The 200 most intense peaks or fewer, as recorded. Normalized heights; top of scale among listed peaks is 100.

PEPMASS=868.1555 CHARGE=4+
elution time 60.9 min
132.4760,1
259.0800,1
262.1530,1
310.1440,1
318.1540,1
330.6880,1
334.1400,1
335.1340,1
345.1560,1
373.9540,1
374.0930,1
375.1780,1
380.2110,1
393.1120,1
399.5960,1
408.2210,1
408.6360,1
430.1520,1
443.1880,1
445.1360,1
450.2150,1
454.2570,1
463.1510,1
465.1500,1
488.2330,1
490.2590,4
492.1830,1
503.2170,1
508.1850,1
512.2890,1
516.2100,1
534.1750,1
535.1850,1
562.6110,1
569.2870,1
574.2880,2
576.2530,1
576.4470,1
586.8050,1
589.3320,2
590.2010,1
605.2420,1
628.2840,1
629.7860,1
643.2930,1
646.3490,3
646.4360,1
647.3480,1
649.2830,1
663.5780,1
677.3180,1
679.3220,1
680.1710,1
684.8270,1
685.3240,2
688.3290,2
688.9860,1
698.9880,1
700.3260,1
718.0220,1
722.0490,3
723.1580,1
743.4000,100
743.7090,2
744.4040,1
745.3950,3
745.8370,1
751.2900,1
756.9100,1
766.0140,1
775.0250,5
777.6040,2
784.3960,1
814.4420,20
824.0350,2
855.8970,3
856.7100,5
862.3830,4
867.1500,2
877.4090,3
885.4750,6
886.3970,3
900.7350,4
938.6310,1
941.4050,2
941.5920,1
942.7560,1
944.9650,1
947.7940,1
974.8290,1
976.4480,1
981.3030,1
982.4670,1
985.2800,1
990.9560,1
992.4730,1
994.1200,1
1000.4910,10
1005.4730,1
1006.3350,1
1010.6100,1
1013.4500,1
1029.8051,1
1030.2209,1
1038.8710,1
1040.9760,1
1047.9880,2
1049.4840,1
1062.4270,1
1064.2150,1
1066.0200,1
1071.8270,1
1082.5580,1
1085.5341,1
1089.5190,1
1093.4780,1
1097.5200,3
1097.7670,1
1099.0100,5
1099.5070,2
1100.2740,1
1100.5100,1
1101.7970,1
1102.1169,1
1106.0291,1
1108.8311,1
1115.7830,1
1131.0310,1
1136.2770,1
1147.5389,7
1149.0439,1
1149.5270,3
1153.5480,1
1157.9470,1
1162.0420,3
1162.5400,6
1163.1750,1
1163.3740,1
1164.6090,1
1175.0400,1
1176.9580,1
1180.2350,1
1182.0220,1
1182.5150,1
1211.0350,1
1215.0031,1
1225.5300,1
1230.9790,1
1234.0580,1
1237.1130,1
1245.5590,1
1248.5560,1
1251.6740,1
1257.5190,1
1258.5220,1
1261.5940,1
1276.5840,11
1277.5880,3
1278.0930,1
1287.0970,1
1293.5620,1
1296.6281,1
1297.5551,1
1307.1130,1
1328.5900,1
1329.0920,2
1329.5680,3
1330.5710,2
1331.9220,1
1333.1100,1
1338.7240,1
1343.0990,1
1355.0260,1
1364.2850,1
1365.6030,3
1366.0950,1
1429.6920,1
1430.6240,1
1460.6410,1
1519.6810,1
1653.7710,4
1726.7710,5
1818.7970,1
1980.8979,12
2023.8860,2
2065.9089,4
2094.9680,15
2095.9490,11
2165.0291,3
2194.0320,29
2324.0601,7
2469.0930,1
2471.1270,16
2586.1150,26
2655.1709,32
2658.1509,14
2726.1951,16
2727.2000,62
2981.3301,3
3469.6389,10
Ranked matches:
#1 KNHEEEM(ox)NALRGQVGGDVNVEM(ox)DAAPGVDLSR (prob. 90%)
PTMs: oxidation on M7 and oxidation on M22; Formula: C140H229N45O54S2; Error: -2.0 ppm; Share of listed intensity explained: 51%; Bonds covered: 13 of 31; Protein match: Keratin, type I cytoskeletal 14 (KRT14, P02533); Precursor neutral mass: 3468.593 Da; Residues the ladder does not order: K1-R11, G12-V18, D29-L30, S31-R32
Fragment matches: 743.4000 y7; 2727.2000 b25; 2194.0320 b20; 814.4420 y8; 2094.9680 b19; 1980.8979 b18; 1276.5840 y12; 1000.4910 y10; 1147.5389 y11; 1162.5400 b21^2 iso1; 885.4750 y9; 775.0250 b21^3; 862.3830 b23^3; 490.2590 y4; 646.3490 y6; 1097.5200 b20^2; 1162.0420 b21^2; 1277.5880 y12 iso1; 688.3290 y13^2; 824.0350 b22^3; 589.3320 y5; 1047.9880 b19^2; 744.4040 y7 iso1; 647.3480 y6 iso1; 990.9560 b18^2; 262.1530 y2; 698.9880 b19^3; 463.1510 int. EM(ox)DA; 982.4670 b18-NH3^2; 994.1200 b28^3; 684.8270 b11^2; 679.3220 y13-H2O^2; 629.7860 y12-H2O^2; 1328.5900 b24^2

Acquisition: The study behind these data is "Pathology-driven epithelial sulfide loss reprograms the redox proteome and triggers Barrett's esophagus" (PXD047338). The sample derives from Homo sapiens. For digestion, trypsin was used. The experiment used timsTOF Pro 2 as its mass spectrometer.